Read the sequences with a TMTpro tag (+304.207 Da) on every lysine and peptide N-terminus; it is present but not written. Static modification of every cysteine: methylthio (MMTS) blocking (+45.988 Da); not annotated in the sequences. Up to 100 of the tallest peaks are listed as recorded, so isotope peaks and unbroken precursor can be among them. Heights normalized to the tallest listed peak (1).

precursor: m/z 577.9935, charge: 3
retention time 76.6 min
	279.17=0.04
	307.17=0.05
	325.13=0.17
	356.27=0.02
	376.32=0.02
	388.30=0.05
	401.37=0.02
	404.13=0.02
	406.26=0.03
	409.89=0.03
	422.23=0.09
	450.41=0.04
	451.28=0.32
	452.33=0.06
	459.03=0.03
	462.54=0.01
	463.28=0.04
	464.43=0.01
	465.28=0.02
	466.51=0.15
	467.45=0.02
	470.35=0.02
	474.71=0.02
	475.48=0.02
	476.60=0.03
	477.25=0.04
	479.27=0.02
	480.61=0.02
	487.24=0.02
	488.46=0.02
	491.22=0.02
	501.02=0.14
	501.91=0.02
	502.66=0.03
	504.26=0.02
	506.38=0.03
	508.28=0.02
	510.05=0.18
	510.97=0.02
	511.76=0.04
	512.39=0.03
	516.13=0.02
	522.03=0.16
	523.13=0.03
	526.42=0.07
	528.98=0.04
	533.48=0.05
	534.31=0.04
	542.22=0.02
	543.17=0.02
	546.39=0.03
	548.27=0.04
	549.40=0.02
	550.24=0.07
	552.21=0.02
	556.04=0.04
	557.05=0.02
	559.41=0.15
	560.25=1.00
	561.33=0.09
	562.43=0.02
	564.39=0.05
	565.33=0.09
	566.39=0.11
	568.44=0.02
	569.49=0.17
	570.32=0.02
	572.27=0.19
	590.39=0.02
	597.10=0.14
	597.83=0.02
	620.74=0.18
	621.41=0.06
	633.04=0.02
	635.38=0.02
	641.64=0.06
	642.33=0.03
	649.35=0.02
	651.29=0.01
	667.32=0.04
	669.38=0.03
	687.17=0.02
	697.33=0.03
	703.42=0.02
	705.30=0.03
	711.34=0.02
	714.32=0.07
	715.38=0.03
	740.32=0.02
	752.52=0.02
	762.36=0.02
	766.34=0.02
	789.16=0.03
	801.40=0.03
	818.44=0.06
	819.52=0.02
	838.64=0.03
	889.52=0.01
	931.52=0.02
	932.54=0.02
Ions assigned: y1 +K at 451.28, y2 +N at 565.33, y3 +C at 714.32, y4 +S at 801.40, b2 +AT at 477.25, b4 +IL at 703.42, b5 +D at 818.44, b6 +L at 931.52, b6²⁺ at 466.51, b7²⁺ +S at 510.05, b7-H2O²⁺ at 501.02, y1+i at 452.33, y3+i at 715.38, b5+i at 819.52, b6+i at 932.54
Call: ATILDLSCNK [fairly high, 90%]
Formula: C62[13C]14H132N14[15N]4O22S2
Calculated mass: 1730.9556 Da
Error: +1.8 ppm
Matched intensity: 22%
Protein match: Leucine-rich repeat-containing protein 59 (LRRC59, Q96AG4)
Taxon: Homo sapiens
Neutral mass: 1730.959 Da
Residues whose order the peaks leave open: A1-T2

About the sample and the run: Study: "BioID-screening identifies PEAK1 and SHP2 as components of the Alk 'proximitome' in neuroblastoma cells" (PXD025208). The sample was prepared from Homo sapiens. Recorded for this sample: strain: neuroblastoma cell line expressing inducible ALK-BirA*; material: cells; extract: streptavidin pull-down of biotinylated proteins. Protease used: trypsin. Fragmentation: CID; instrument: Orbitrap Fusion Lumos. MS2 resolution: low (0.5 m/z tolerance).